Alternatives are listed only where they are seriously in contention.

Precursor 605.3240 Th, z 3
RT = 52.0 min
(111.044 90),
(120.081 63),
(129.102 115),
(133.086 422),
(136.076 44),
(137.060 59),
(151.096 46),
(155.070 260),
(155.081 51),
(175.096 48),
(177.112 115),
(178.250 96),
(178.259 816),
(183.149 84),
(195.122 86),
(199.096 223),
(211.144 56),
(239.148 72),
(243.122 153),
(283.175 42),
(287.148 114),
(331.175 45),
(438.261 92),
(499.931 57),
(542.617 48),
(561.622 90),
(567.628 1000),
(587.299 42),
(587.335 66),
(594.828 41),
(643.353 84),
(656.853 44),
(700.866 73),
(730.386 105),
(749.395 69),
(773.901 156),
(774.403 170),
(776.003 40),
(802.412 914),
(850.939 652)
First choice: LPGSFVVRVTARDPDQG
How sure: highly likely
Competing matches: n/a
Modified residues: none | Molecular formula: C79H128N24O25 | Mass error: +1.1 ppm | Share of listed intensity explained: 47% | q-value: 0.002 | From protein: Protocadherin-16 (DCHS1, Q96JQ0) | Protein positions: 487-503 | Observed mass: 1812.950 Da | Order not fixed by the main ion series: V6-G17
Peak annotations: imm. F (120.081); a2 (183.149); b2 (211.144); y16^3 (567.628); y12^2 (656.853); y13^2 (730.386); y14^2 (773.901); y14^2 iso1 (774.403); y15^2 (802.412); y16^2 (850.939)

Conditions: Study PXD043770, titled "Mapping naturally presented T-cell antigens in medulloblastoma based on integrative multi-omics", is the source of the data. Origin (species): Homo sapiens. No protease step here; the peptides were measured undigested. Acquisition: HCD on Orbitrap Fusion Lumos.